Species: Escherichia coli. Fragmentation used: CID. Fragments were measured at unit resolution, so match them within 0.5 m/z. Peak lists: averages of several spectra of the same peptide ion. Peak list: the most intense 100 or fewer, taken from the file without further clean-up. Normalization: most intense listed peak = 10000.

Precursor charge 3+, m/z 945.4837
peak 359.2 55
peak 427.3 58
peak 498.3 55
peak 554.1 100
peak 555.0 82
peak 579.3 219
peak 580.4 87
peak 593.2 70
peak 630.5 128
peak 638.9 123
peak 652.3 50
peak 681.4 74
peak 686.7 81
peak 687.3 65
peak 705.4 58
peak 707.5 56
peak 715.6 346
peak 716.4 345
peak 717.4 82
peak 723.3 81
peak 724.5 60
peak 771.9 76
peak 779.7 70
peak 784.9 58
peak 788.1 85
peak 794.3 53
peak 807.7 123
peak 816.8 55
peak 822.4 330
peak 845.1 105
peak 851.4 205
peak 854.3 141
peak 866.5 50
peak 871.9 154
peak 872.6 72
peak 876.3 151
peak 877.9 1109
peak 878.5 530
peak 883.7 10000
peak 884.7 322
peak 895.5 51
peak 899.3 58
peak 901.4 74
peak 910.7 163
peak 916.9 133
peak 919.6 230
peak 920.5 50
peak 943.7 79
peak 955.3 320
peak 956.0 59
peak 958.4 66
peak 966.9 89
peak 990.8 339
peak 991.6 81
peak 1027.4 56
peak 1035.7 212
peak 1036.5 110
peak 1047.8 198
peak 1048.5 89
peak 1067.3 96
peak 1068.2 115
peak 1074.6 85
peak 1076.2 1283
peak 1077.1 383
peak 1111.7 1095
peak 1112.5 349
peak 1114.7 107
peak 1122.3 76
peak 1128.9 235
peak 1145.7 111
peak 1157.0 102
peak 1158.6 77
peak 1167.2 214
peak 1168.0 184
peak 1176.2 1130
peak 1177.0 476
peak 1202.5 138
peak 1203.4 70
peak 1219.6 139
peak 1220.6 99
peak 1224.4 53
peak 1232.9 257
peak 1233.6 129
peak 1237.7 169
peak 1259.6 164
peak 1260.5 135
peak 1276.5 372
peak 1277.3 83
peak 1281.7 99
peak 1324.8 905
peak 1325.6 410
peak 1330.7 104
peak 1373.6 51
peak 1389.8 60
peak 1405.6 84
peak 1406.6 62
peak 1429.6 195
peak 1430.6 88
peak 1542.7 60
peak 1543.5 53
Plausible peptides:
1. SVPSIEAGNAASHAIGLGQMNLHGYLAR (prob. 99%)
Calculated monoisotopic mass: 2833.4293 Da
Protein: Ribonucleoside-diphosphate reductase 2 subunit alpha (nrdE, P39452)
Organism: Escherichia coli
Order taken from the database: S1-V2, G8-N9, S12-I15, G16-H23, G24-R28
Fragment ions:
* 579.3 = y5
* 715.6 = y13++
* 919.6 = y17++
* 955.3 = y18++
* 990.8 = y19++
* 1076.2 = y21++
* 1111.7 = y22++
* 1176.2 = y23++
* 1232.9 = y24++
* 822.4 = y24+++
* 1276.5 = y25++
* 851.4 = y25+++
* 1324.8 = y26++
* 883.7 = y26+++
* 1128.9 = b23++
* 1167.2 = y23-H2O++
* 877.9 = y26-NH3+++ or y26-H2O+++
* 580.4 = y5 isotope